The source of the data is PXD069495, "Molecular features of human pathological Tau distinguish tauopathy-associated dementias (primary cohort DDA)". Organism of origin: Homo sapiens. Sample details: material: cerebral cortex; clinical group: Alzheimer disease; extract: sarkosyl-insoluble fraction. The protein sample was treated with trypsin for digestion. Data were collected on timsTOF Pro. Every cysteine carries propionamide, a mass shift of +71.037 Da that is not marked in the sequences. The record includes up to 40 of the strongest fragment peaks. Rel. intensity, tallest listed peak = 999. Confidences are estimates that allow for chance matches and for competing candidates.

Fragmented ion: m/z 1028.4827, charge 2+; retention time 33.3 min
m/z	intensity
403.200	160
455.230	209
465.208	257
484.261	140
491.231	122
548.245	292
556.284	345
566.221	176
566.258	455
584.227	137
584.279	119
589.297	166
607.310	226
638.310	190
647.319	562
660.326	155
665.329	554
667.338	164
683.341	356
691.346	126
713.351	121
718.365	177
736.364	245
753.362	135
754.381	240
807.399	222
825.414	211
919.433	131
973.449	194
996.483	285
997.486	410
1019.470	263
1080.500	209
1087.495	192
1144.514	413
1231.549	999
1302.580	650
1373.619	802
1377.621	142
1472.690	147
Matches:
1. AFTYTVAASGGGGVNM(ox)GSHQK 0.90
Modifications: oxidation on M16; Calculated mass: 2054.9480 Da; Precursor mass error: +1.4 ppm; Intensity explained: 65%; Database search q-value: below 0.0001; Protein's organism: Homo sapiens; Measured neutral mass: 2054.951 Da; Residues the ladder does not order: A1-F2, T3-T5, G13-M16, G17-K21
Annotation:
465.21	b4-H2O
556.28	y5
566.26	b5-H2O
584.28	b5
665.33	b6-H2O
683.34	b6
736.36	b7-H2O
753.36	y7-CH4SO
754.38	b7
807.40	b8-H2O
825.41	b8
919.43	y19^2
973.45	y9
996.48	precursor-CH4SO^2
1019.47	precursor-H2O^2
1087.50	y11
1144.51	y12
1231.55	y13
1302.58	y14
1373.62	y15
1472.69	y16